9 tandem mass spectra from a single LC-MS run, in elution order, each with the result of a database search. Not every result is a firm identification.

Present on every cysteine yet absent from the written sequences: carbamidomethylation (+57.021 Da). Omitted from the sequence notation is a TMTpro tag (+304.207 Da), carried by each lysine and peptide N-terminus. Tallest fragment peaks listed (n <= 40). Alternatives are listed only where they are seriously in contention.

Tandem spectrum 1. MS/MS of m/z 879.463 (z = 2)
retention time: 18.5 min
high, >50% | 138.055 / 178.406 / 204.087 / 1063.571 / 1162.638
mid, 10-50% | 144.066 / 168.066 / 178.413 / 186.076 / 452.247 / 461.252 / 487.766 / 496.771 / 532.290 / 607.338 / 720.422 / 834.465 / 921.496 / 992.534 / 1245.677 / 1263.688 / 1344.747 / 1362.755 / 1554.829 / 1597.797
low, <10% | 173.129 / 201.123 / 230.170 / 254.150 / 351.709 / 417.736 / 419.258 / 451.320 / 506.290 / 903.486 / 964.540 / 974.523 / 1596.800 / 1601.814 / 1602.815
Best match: WNSSNGVEEK
Confidence in the match: 30%
Fragment annotation:
* 451.320 = y1

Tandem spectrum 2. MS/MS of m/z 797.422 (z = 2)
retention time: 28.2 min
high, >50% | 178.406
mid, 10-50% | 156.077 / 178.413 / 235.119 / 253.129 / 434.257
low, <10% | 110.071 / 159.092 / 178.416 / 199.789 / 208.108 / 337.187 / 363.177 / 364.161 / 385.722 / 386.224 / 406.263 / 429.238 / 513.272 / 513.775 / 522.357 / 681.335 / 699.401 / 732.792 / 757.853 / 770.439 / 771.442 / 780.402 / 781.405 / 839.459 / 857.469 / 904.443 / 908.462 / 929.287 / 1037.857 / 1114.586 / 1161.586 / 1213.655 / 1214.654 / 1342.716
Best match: EPPAASWAVQPH
Confidence in the match: 99%
Share of listed intensity explained: 39%
Bond coverage: 8 of 11
Protein: Xaa-Arg dipeptidase (PM20D2, Q8IYS1)
Position in protein: 69-80
Cleavage: one end was not made by the enzyme
Fragment annotation:
* 253.129 = y2
* 235.119 = y2-H2O
* 434.257 = b1
* 156.077 = y1
* 159.092 = imm. W
* 857.469 = b6
* 839.459 = b6-H2O
* 364.161 = y3-NH3
* 1114.586 = b8
* 699.401 = b4
* 406.263 = a1
* 770.439 = b5
* 110.071 = imm. H
* 1213.655 = b9
* 363.177 = y3-H2O
* 337.187 = int. PPAA

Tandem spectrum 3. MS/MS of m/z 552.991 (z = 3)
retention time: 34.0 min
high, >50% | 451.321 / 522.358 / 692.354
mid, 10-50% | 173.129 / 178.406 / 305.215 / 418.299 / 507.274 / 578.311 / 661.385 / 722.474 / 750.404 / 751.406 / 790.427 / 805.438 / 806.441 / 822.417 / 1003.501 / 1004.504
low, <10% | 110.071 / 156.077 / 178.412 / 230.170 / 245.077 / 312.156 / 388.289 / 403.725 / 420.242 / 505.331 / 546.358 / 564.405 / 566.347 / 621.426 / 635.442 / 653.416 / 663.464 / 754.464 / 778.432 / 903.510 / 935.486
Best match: DSANLESLAK isolated at M+1
Confidence in the match: 90%
Share of listed intensity explained: 60%
Bond coverage: 9 of 9
Protein: Dual specificity protein phosphatase 9 (DUSP9, Q99956)
Position in protein: 218-227
Fragment annotation:
* 451.321 = y1
* 692.354 = b4
* 522.358 = y2
* 722.474 = y4
* 578.311 = b3
* 1004.504 = b7-H2O isotope
* 806.441 = b5 isotope
* 507.274 = b2
* 805.438 = b5
* 1003.501 = b7-H2O
* 305.215 = cleaved tag
* 635.442 = y3
* 420.242 = b1
* 505.331 = y2-NH3

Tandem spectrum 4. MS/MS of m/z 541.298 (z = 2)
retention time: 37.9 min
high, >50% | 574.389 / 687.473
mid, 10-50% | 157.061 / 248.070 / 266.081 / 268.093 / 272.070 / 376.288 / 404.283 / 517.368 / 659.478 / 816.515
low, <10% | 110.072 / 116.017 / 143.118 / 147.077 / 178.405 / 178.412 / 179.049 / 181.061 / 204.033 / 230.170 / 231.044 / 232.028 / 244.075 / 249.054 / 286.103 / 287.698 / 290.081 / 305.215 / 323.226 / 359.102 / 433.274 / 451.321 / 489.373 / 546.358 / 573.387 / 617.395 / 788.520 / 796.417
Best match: VIGIECS
Confidence in the match: 95%
Share of listed intensity explained: 76%
Bond coverage: 5 of 6
Protein: Protein arginine N-methyltransferase 1 (PRMT1, Q99873)
Position in protein: 114-120
Cleavage: one end was not made by the enzyme
Fragment annotation:
* 574.389 = b3
* 687.473 = b4
* 816.515 = b5
* 404.283 = b1
* 266.081 = y2
* 517.368 = b2
* 659.478 = a4
* 248.070 = y2-H2O
* 376.288 = a1
* 272.070 = int. EC-H2O
* 305.215 = cleaved tag
* 788.520 = a5
* 290.081 = int. EC
* 489.373 = a2

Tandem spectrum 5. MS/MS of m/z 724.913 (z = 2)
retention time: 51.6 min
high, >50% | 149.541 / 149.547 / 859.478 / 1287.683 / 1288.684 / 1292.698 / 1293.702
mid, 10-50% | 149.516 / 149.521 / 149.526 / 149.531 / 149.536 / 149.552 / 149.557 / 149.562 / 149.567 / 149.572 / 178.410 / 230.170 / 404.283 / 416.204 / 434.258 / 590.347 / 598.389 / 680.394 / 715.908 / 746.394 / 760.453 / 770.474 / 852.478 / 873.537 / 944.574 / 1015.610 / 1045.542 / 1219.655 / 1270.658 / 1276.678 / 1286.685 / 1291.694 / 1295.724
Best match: VADIGLAAW[Oxidation]GR
Confidence in the match: 70%
Fragment annotation:
* 859.478 = y8
* 590.347 = b3
* 1045.542 = y10
* 404.283 = b1
* 760.453 = b5
* 1015.610 = b8
* 944.574 = b7
* 746.394 = y7
* 715.908 = parent-H2O++
* 416.204 = y3-H2O
* 873.537 = b6

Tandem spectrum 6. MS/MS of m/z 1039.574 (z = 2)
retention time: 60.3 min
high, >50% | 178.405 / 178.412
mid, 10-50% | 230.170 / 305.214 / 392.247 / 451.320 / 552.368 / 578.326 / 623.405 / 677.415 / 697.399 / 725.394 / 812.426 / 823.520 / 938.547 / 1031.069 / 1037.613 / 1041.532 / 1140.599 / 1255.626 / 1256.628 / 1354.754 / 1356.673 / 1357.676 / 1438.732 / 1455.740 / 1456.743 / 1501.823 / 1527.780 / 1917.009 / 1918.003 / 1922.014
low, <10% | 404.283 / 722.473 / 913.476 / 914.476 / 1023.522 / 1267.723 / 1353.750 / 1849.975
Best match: SWFSTQVDTVATK
Confidence in the match: 99%
Share of listed intensity explained: 55%
Bond coverage: 12 of 12
Protein: Amino acid transporter heavy chain SLC3A2 (SLC3A2, P08195)
Position in protein: 317-329
Cleavage: one end was not made by the enzyme
Fragment annotation:
* 623.405 = y3
* 552.368 = y2
* 451.320 = y1
* 823.520 = y5
* 392.247 = b1
* 1031.069 = parent-NH3++
* 725.394 = b3
* 1041.532 = b6
* 938.547 = y6
* 1140.599 = b7
* 1255.626 = b8
* 578.326 = b2
* 812.426 = b4
* 305.214 = cleaved tag
* 1357.676 = b9 isotope
* 1037.613 = y7
* 697.399 = a3
* 1455.740 = b10
* 1356.673 = b9
* 1353.750 = y10
* 722.473 = y4
* 914.476 = b5 isotope
* 913.476 = b5
* 1023.522 = b6-H2O

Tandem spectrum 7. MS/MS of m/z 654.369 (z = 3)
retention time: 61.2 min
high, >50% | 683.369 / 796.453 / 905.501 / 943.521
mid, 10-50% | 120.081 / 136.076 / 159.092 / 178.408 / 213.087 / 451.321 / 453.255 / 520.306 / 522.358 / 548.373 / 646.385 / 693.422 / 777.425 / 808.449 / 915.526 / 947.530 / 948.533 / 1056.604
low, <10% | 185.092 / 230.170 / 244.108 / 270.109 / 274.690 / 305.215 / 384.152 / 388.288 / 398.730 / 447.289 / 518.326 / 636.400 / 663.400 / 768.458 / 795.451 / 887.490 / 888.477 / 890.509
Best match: SGAYLFLPDGNAK
Confidence in the match: 99%
Share of listed intensity explained: 74%
Bond coverage: 10 of 12
Protein: Alpha-mannosidase 2 (MAN2A1, Q16706)
Position in protein: 805-817
Fragment annotation:
* 796.453 = b5
* 683.369 = b4
* 943.521 = b6
* 905.501 = y6
* 451.321 = y1
* 120.081 = imm. F
* 453.255 = y6++
* 520.306 = b3
* 693.422 = y4
* 522.358 = y2
* 808.449 = y5
* 1056.604 = b7
* 136.076 = imm. Y
* 915.526 = a6
* 213.087 = int. PD
* 305.215 = cleaved tag
* 636.400 = y3
* 768.458 = a5
* 888.477 = y6-NH3
* 270.109 = int. PDG
* 185.092 = int. PD-CO
* 384.152 = int. PDGN
* 887.490 = y6-H2O

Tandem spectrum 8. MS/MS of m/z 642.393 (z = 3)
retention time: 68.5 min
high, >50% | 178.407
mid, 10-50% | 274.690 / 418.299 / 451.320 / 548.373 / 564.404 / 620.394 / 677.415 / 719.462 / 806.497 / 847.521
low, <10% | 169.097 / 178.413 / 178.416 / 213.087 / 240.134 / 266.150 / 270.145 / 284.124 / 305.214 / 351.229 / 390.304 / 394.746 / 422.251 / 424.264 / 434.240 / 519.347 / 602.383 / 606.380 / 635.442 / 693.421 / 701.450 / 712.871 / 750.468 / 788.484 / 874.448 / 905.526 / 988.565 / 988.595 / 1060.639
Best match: ITTVSLSAPDALK isolated at M+1
Confidence in the match: 99%
Share of listed intensity explained: 49%
Bond coverage: 10 of 12
Protein: Sortilin-related receptor (SORL1, Q92673)
Position in protein: 2019-2031
Fragment annotation:
* 451.320 = y1
* 418.299 = b1
* 847.521 = y5
* 806.497 = b5
* 719.462 = b4
* 620.394 = b3
* 564.404 = y2
* 788.484 = b5-H2O
* 284.124 = int. APD
* 635.442 = y3
* 213.087 = int. PD
* 750.468 = y4
* 169.097 = int. AP
* 424.264 = y5++
* 602.383 = b3-H2O
* 305.214 = cleaved tag
* 519.347 = b2
* 701.450 = b4-H2O
* 988.595 = b7-H2O
* 988.565 = y7-NH3
* 390.304 = a1

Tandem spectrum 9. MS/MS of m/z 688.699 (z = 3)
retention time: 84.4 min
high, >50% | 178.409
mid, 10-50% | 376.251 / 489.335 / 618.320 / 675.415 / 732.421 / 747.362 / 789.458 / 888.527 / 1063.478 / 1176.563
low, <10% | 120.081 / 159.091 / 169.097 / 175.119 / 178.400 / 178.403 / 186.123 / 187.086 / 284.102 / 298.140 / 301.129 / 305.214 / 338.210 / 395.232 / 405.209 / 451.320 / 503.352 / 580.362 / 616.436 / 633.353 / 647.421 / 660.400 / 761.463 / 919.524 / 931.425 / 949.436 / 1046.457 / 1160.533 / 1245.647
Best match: AIWNVINW[Oxidation]ENVTER
Confidence in the match: 90%
Share of listed intensity explained: 53%
Bond coverage: 11 of 13
Protein: Superoxide dismutase [Mn], mitochondrial (SOD2, P04179)
Position in protein: 203-216
Fragment annotation:
* 789.458 = b4
* 489.335 = b2
* 1063.478 = y8
* 376.251 = b1
* 888.527 = b5
* 675.415 = b3
* 1176.563 = y9
* 618.320 = y5
* 747.362 = y6
* 931.425 = y7-H2O
* 159.091 = imm. W
* 949.436 = y7
* 175.119 = y1
* 301.129 = int. WN
* 1046.457 = y8-NH3
* 405.209 = y3
* 305.214 = cleaved tag
* 761.463 = a4
* 647.421 = a3

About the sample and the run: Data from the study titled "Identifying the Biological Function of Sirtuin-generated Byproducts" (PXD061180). The sample analysed here came from Homo sapiens. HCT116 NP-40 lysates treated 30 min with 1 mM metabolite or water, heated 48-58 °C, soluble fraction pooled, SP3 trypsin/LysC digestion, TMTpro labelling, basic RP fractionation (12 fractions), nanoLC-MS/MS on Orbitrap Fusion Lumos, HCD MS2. Conditions of this sample: strain: HCT116; material: cell lysate; extract: soluble fraction after 48-58 °C heat gradient; multiplexed treatments: water control, O-acetyl-ADP-ribose, ADP-ribose, nicotinamide, NAD, AMP (1 mM each). Digestion was done with trypsin. Instrument and fragmentation method: Orbitrap Fusion Lumos, HCD.